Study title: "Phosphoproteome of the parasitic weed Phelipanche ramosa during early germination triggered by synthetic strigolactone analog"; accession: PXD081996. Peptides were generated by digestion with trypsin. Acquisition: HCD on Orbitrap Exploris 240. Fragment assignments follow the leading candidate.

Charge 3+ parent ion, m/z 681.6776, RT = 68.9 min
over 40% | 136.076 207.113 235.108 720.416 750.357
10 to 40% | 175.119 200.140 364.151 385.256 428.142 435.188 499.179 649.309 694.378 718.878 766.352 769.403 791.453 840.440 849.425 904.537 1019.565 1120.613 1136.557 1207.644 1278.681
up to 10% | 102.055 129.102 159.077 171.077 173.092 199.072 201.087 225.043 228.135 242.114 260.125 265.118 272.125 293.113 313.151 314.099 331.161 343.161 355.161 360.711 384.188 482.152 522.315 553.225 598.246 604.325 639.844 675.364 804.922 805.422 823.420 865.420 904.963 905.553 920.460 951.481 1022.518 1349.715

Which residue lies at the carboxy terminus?
It is arginine (R).

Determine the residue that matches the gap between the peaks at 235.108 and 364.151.
The two peaks differ by 129.043; this matches glutamate (E), residue mass 129.043.

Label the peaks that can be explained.
immonium E at 102.055, immonium Y at 136.076, internal AS at 159.077, internal AT at 173.092, y1 at 175.119, internal EA at 201.087, a2 at 207.113, b2 at 235.108, internal TAS-18 at 242.114, internal TAS at 260.125, internal YE-28 at 265.118, internal EAA at 272.125, internal YE at 293.113, internal ATAS at 331.161, y6^2 at 360.711, b3 at 364.151, y3 at 385.256, b4 at 435.188, y4 at 522.315, y14^2 at 718.878, y6 at 720.416, y15^2 at 769.403, y7 at 791.453, y16^2 at 804.922, y16^2 iso1 at 805.422, y17^2 at 840.440, y8 at 904.537, y18^2 at 904.963, y9 at 1019.565

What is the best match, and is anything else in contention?
AYEAATATASSDLAPTHPIR
Match confidence: 99%
Next best: nothing close